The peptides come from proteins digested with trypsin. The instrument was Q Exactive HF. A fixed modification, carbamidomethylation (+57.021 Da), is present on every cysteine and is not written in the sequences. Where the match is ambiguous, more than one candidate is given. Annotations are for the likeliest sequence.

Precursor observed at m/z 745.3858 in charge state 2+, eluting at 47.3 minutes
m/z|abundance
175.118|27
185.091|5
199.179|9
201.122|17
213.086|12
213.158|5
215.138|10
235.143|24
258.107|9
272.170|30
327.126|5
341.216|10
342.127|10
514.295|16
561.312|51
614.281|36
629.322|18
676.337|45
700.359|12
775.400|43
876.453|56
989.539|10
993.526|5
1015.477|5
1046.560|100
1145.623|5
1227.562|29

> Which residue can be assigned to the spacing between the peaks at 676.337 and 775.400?
The residue matching the gap of 99.063 is valine (V), residue mass 99.068.

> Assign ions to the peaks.
y1	175.118
TV internal	201.122
LT internal	215.138
b3	258.107
y2	272.170
b4-H2O	327.126
y5	561.312
y6	676.337
y7	775.400
y8	876.453
y9	989.539
y10	1046.560
y11	1145.623

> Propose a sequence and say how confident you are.
AGESVGLTVDAFAPR (confidence 99%)

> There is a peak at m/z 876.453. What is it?
Ion y8 is the peak at m/z 876.453: the last 8 residues (TVDAFAPR), charge 1+.